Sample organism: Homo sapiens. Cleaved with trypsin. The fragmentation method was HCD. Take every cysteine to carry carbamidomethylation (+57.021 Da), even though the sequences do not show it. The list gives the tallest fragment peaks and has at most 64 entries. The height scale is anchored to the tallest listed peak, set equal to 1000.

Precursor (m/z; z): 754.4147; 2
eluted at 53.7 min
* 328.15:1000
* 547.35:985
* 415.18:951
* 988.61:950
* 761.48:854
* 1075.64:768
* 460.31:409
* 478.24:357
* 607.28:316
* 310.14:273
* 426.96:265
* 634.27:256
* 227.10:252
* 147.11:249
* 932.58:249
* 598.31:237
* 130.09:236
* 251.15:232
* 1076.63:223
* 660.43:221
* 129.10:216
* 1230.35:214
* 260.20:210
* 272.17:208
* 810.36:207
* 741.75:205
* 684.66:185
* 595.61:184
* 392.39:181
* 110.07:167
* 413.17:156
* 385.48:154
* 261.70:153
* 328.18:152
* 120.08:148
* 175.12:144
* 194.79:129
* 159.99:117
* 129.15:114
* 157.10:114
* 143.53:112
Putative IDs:
  [+42.0106]-TTTSSGGLTISSLLK [0.99]
Mods: acetylation on the N-terminus | Molecular formula: C64H114N16O25 | Theoretical neutral mass: 1506.8141 Da | Error: +0.5 ppm | Bonds covered: 9 of 14 | Protein match: Vacuolar protein sorting-associated protein 53 homolog (VPS53, Q5VIR6) | Measured neutral mass: 1506.815 Da
Identified fragments:
147.11: y1
260.20: y2
460.31: y4
547.35: y5
660.43: y6
761.48: y7
988.61: y10
1075.64: y11
634.27: b7
129.10: y1-H2O
130.09: y1-NH3
227.10: b2-H2O
328.15: b3-H2O
415.18: b4-H2O